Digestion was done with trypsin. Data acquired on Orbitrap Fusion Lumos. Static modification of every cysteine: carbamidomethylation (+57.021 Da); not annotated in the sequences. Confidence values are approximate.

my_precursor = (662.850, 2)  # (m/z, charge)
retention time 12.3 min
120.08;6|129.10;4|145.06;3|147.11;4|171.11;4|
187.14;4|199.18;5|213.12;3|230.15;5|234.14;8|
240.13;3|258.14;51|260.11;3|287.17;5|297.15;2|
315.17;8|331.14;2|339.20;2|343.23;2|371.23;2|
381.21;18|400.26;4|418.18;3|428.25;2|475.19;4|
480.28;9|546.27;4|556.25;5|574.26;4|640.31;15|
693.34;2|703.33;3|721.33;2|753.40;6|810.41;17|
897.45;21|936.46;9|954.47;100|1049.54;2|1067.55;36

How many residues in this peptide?
13 residues long.

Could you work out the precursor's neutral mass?
Using (m/z − 1.00728) × 2, the mass is 1323.685 Da.

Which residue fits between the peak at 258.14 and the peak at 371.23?
The difference is 113.09, which corresponds to leucine or isoleucine (L/I), residue mass 113.08.

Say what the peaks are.
- 120.08: immonium F
- 129.10: y1-H2O
- 145.06: b2
- 147.11: y1
- 171.11: int(GI)
- 230.15: a3
- 234.14: y2
- 240.13: b3-H2O
- 258.14: b3
- 260.11: int(CV)
- 315.17: int(IGSG)
- 331.14: int(GLC)
- 343.23: a4
- 371.23: b4
- 381.21: y3
- 400.26: a5
- 418.18: int(SGLC)
- 428.25: b5
- 480.28: y4
- 640.31: y5
- 753.40: y6
- 810.41: y7
- 897.45: y8
- 936.46: y9-H2O
- 954.47: y9
- 1049.54: y10-H2O
- 1067.55: y10

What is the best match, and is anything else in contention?
SGIIGSGLCVFSK
Certainty: confident

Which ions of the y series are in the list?
y1, y2, y3, y4, y5, y6, y7, y8, y9 and y10.

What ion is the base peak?
You are looking at y9 at m/z 954.47, which corresponds to the last 9 residues (GSGLCVFSK), charge 1+.